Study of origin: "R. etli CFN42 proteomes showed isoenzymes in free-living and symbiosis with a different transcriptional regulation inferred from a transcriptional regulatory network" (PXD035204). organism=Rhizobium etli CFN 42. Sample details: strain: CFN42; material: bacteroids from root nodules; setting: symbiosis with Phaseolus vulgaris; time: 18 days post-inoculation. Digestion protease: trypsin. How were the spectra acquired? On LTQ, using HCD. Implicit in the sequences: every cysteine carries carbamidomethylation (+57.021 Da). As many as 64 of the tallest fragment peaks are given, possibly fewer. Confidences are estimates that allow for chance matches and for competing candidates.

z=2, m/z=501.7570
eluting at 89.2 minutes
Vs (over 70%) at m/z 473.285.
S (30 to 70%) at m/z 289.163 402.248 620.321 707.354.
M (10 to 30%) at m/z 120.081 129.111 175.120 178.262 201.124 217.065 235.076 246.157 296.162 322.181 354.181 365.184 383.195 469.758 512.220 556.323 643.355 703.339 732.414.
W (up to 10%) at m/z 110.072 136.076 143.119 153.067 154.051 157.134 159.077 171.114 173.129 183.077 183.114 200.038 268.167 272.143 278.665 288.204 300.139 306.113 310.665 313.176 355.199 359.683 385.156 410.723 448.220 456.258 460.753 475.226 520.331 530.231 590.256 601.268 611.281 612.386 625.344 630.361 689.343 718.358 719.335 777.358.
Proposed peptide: [Gln->pyro-Glu]-QALSM[Oxidation]AINR 99%
Calculated mass: 1001.4964 Da
Mass error: +3.0 ppm
Intensity explained: 70%
Protein: Oligopeptide ABC transporter, substrate-binding protein (oppA, Q2K5M4)
Observed mass: 1001.499 Da
Peak assignments:
y1	175.12
y2	289.16
y3	402.25
y4	473.29
y5	620.32
y5 2+	310.67
y6	707.35
y6 2+	354.18
y7 2+	410.72
b2	183.08
b3	296.16
b4	383.20
b5	530.23
b6	601.27
y4-NH3	456.26
y5-CH4SO	556.32
y5-CH4SO 2+	278.67
y6-CH4SO	643.36
y6-H2O	689.34
y6-CH4SO 2+	322.18
b4-H2O	365.18
b5-H2O	512.22
a3	268.17
a4	355.20
precursor-CH4SO 2+	469.76
internal-LS-CO	173.13
internal-LS-H2O	183.11
internal-LS	201.12
internal-SM[Oxidation]-H2O	217.07
internal-SM[Oxidation]	235.08
internal-SM[Oxidation]A	306.11